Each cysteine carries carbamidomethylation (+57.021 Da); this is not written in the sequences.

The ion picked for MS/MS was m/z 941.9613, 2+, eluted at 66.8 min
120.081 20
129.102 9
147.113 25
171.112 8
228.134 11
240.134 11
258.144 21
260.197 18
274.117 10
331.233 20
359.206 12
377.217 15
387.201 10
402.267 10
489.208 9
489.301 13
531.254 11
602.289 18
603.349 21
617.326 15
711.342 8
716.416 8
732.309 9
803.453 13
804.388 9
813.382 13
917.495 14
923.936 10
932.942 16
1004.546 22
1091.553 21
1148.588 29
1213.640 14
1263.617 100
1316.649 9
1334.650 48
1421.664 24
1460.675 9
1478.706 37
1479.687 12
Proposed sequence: LGSFGSAN(deam)GSSNSLNSAAIK (firm, 99%)
Molecular formula: C78H127N23O31; Monoisotopic mass: 1881.9068 Da; Matched intensity: 85%; Residues the ladder does not order: L1-G2
Peaks accounted for: y1 147.113, y2 260.197, y3 331.233, y4 402.267, y5 489.301, y6 603.349, y7 716.416, y8 803.453, y9 917.495, y10 1004.546, y11 1091.553, y12 1148.588, y13 1263.617, y14 1334.650, y15 1421.664, y15^2+ 711.342, y16 1478.706, y17^2+ 813.382, b2 171.112, b3 258.144, y1-H2O 129.102, y14-H2O 1316.649, y16-H2O 1460.675, y17-H2O^2+ 804.388, b3-H2O 240.134, b4-H2O 387.201, b6-H2O 531.254, b7-H2O 602.289, p-H2O^2+ 932.942, internal LN 228.134, immonium F 120.081

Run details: In terms of species, the sample is from Marchantia polymorpha. enzyme=trypsin. Instrument and fragmentation method: Q Exactive Plus, HCD.